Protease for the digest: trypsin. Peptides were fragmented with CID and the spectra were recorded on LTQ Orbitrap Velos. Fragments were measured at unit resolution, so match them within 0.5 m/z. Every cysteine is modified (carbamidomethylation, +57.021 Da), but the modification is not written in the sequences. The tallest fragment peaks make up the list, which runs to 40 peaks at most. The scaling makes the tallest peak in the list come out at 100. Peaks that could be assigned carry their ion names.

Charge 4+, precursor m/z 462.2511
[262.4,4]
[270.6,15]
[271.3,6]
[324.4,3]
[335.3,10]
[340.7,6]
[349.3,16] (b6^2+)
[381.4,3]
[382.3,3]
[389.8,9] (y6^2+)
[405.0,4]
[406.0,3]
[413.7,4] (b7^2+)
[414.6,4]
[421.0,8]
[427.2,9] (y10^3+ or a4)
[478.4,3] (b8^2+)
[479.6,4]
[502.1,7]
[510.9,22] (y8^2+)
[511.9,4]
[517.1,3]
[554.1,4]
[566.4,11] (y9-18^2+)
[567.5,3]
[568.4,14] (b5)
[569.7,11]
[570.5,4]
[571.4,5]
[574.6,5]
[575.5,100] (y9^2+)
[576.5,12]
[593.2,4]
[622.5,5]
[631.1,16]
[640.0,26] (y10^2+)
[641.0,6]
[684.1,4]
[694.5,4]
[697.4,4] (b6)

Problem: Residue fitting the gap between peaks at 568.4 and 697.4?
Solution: The difference is 129.0, which corresponds to glutamate (E), residue mass 129.0.

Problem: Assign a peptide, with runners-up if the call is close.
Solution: LRANIEEELQM(+15.99)LKDK (confidence 99%)